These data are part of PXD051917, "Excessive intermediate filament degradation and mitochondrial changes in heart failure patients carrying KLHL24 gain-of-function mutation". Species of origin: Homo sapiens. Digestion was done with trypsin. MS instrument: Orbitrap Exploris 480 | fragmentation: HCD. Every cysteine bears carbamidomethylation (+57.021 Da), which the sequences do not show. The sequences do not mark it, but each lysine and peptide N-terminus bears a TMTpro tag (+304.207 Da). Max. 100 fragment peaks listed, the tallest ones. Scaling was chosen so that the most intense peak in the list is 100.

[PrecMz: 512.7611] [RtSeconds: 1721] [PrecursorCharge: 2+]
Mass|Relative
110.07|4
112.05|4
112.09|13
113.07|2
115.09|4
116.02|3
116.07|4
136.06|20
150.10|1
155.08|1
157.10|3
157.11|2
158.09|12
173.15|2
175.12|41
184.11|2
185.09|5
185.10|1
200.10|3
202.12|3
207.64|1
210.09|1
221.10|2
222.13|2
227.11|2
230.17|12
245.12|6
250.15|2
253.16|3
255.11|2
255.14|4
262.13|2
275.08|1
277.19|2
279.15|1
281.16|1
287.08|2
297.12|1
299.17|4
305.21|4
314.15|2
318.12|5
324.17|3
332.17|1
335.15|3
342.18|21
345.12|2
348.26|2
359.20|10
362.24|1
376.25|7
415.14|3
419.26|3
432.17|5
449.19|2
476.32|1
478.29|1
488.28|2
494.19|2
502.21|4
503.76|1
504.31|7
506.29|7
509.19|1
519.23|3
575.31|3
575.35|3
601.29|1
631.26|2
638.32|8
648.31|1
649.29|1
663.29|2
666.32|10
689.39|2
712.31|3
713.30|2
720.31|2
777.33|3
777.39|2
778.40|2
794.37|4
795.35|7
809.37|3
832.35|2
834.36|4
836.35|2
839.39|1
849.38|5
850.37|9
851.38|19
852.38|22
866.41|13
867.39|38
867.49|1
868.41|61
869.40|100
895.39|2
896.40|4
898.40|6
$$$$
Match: GGSCPSR - very likely
PTMs: only the fixed ones | Formula: C34[13C]7H70N12[15N]2O14S | Mass error: -1.5 ppm | Share of listed intensity explained: 25% | Neutral mass: 1023.508 Da
Fragment matches: 175.12 y1 | 359.20 y3 | 519.23 y4 | 663.29 y6 | 362.24 b1 | 419.26 b2 | 506.29 b3 | 666.32 b4 | 157.11 y1-H2O | 158.09 y1-NH3 | 245.12 y2-NH3 | 342.18 y3-NH3 | 502.21 y4-NH3 | 488.28 b3-H2O | 648.31 b4-H2O | 478.29 a3 | 638.32 a4 | 503.76 parent-H2O 2+ | 345.12 int SCP | 112.09 R-NH3 immonium | 305.21 tag ion